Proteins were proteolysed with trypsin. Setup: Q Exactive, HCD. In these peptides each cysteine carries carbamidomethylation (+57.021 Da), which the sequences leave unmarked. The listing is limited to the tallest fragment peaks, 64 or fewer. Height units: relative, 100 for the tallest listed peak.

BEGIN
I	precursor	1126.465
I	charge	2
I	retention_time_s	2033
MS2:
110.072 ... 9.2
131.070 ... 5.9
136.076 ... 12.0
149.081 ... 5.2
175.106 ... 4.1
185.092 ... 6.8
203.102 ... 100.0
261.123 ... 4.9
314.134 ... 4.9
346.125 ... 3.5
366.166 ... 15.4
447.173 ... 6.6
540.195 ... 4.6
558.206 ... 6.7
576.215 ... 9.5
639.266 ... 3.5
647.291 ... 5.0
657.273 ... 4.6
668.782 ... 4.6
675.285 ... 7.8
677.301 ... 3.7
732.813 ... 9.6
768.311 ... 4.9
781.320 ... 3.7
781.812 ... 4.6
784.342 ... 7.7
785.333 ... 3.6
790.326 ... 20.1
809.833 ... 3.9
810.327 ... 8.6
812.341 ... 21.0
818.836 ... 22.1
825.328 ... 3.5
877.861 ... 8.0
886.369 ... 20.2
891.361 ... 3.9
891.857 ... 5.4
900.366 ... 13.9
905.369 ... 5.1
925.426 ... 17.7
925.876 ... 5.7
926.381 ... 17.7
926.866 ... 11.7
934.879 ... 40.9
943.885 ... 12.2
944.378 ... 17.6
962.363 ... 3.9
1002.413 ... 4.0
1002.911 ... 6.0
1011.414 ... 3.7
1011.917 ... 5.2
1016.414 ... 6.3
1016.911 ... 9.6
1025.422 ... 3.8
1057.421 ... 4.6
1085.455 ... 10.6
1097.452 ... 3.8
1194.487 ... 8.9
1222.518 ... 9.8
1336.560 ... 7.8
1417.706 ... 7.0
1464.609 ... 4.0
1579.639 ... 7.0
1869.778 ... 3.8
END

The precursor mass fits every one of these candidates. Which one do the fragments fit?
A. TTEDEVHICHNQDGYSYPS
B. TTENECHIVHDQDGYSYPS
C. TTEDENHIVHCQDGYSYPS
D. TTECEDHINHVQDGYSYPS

Chosen: A (TTEDEVHICHNQDGYSYPS). Series b and y, matched ions: 19 for A, 12 for B, 14 for C and 12 for D.

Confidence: 0.99
Peak identities: H immonium = 110.072, Y immonium = 136.076, a2 = 175.106, b2-H2O = 185.092, b2 = 203.102, internal-YP = 261.123, b3-H2O = 314.134, internal-TED = 346.125, y3 = 366.166, b4 = 447.173, internal-CHNQ = 540.195, b5-H2O = 558.206, b5 = 576.215, a6 = 647.291, b6-H2O = 657.273, b11^2 = 668.782, b6 = 675.285, b12^2 = 732.813, b13-H2O^2 = 781.320, b13-NH3^2 = 781.812, a7 = 784.342, b13^2 = 790.326, b14-H2O^2 = 809.833, b14-NH3^2 = 810.327, b7 = 812.341, b14^2 = 818.836, b15-H2O^2 = 891.361, b15-NH3^2 = 891.857, b15^2 = 900.366, b8 = 925.426, b16-H2O^2 = 934.879, b16^2 = 943.885, b17-H2O^2 = 1016.414, b17-NH3^2 = 1016.911, b17^2 = 1025.422, b9 = 1085.455, b10 = 1222.518, b11 = 1336.560, b12 = 1464.609, b13 = 1579.639